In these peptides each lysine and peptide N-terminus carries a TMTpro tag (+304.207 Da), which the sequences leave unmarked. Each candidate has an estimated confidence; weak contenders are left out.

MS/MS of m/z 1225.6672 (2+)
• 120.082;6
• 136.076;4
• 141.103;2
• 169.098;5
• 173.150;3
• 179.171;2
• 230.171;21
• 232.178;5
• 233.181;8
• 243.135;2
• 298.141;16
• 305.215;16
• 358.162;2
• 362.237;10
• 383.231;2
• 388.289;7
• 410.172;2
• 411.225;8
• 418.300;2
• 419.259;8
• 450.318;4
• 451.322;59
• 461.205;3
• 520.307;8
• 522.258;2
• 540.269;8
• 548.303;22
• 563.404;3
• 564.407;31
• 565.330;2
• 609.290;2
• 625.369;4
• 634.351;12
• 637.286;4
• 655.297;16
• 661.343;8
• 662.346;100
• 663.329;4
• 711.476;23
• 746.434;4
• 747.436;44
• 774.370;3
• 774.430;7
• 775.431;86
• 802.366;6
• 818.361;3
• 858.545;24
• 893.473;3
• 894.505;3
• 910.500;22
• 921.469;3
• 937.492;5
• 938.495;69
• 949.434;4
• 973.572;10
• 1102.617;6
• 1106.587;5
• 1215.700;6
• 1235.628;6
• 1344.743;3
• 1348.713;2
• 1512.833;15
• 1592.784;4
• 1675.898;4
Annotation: 451.322 [y1 +K], 564.407 [y2 +L], 711.476 [y3 +F], 858.545 [y4 +F], 973.572 [y5 +D], 1102.617 [y6 +E], 1215.700 [y7 +L], 1344.743 [y8 +E], 1512.833 [y10 +PA], 1675.898 [y11 +Y], 362.237 [b1 +G], 419.259 [b2 +G], 548.303 [b3 +E], 662.346 [b4 +N], 775.431 [b5 +I], 938.495 [b6 +Y], 1106.587 [b8 +PA], 1235.628 [b9 +E], 1348.713 [b10 +L], 1592.784 [b12 +ED], 921.469 [b6-NH3], 520.307 [a3], 634.351 [a4], 747.436 [a5], 910.500 [a6], 141.103 [internal PA-CO], 169.098 [internal PA], 243.135 [internal EL], 298.141 [internal PAE], 358.162 [internal LED], 410.172 [internal DFF], 411.225 [internal PAEL], 461.205 [internal YPAE], 540.269 [internal PAELE], 655.297 [internal PAELED], 120.082 [F immonium], 136.076 [Y immonium], 305.215 [intact tag]
Likeliest peptide: GGENIYPAELEDFFLK, 99%
Chemical formula: C102[13C]14H174N20[15N]4O33; Share of listed intensity explained: 85%; Bonds covered: 14 of 15; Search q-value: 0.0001; Protein: Medium-chain acyl-CoA ligase ACSF2, mitochondrial (Acsf2, Q8VCW8); Protein positions: 516-531; Precursor neutral mass: 2449.320 Da; Residues whose order the peaks leave open: P7-A8

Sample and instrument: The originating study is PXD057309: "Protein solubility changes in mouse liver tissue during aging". Sample: Mus musculus. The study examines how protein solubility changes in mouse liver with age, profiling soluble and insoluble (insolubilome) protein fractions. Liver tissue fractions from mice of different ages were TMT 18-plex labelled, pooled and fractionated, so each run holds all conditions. Liver fractions run on short gels, in-gel trypsin digestion, TMT 18-plex labelling, pooled, basic pH reverse-phase offline fractionation, nano C18 acidic LC-MS/MS (90 min) in data-dependent HCD mode. Proteins were subjected to digestion with trypsin. Data were collected with HCD fragmentation on Orbitrap Exploris 480.